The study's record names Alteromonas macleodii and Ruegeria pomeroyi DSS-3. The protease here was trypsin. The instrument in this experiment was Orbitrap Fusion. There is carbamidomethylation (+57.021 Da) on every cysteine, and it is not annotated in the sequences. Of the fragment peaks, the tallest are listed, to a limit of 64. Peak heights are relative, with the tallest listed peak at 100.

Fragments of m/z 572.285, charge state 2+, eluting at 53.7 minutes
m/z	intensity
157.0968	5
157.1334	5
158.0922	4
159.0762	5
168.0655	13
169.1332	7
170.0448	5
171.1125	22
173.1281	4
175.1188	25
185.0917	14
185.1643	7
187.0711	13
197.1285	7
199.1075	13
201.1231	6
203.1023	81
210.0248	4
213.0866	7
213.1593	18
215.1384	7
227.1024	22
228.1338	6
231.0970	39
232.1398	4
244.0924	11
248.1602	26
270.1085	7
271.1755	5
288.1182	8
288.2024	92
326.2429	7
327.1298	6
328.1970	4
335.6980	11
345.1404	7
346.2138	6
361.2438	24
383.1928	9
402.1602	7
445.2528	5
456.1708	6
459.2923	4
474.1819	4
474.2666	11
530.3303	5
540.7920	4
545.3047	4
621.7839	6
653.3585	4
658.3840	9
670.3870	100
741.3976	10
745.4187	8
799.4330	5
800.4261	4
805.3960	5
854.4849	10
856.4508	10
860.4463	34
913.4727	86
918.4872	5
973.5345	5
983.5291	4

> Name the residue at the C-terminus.
Arginine, R.

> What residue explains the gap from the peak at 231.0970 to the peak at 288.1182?
With a residue mass of 57.0215, glycine (G) matches the gap of 57.0212.

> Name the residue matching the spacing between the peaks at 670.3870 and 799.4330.
The residue mass of glutamate (E) is 129.0426, which matches the gap of 129.0460.

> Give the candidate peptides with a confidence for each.
TEGGEPVADLR
How sure: almost certain, 99%

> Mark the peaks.
670.39 is y6+, 288.20 is y2+, 913.47 is y9+, 203.10 is a2+, 231.10 is b2+, 175.12 is y1+, 227.10 is EP internal, 187.07 is EG internal, 199.11 is EP-CO internal, 474.27 is y4+, 335.70 is y6++, 244.09 is EGG internal, 856.45 is y8+, 383.19 is GEPV internal, 288.12 is b3+, 197.13 is PV internal, 169.13 is PV-CO internal, 270.11 is b3-H2O+, 213.09 is b2-H2O+, 345.14 is b4+, 456.17 is b5-H2O+, 327.13 is b4-H2O+, 159.08 is EG-CO internal, 271.18 is y2-NH3+, 799.43 is y7+, 158.09 is y1-NH3+, 474.18 is b5+, 653.36 is y6-NH3+
Likely interfering peptide: VAIDSGAAIQAK/2 at m/z 572.32, with 171.11 is b2+, 459.29 is y4+, 530.33 is y5+, 658.38 is y7+, 745.42 is y8+, 860.45 is y9+, 973.53 is y10+